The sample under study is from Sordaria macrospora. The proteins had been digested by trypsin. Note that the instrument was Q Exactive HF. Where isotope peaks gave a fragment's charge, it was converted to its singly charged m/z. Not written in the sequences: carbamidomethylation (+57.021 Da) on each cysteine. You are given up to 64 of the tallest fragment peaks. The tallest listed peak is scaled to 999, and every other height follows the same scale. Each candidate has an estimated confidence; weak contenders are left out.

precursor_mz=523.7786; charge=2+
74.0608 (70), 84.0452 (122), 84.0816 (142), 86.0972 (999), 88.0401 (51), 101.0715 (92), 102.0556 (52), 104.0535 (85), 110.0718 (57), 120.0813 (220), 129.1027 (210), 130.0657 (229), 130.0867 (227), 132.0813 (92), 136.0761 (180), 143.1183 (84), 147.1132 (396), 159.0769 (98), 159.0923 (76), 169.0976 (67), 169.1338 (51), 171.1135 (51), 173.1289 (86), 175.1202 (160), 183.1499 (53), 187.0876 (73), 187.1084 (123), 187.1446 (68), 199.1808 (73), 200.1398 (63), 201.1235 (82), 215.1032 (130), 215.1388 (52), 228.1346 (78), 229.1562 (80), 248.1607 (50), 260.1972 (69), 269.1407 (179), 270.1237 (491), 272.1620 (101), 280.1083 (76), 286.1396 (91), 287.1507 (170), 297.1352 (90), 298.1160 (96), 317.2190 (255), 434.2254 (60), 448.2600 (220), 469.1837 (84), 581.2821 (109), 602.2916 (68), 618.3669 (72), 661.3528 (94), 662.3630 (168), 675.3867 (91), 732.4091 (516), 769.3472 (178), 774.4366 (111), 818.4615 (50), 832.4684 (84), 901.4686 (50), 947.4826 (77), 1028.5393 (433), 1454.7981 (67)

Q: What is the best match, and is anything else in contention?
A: QWGGGIMGIK, probability 0.99

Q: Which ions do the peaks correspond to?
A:
ion	m/z
y1	147.1132
y2	260.1972
y3	317.2190
y4	448.2600
y6	618.3669
y7	675.3867
y8	732.4091
y1-18	129.1027
y1-17	130.0867
y9-17	901.4686
b2-18	297.1352
b2-17	298.1160
b5-17	469.1837
b6-18	581.2821
b8-18	769.3472
a1	101.0715
a2	287.1507
internal GI-28	143.1183
internal GI	171.1135
internal GGI	228.1346
immonium Q-17	84.0452
immonium K-17	84.0816
immonium L/I	86.0972
immonium M	104.0535
immonium W	159.0923

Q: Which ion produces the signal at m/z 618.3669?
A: m/z 618.3669 is y6: the last 6 residues (GIMGIK), charge 1+.

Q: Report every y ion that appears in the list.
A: y1, y2, y3, y4, y6, y7 and y8.

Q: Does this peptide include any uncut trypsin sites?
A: No missed cleavages.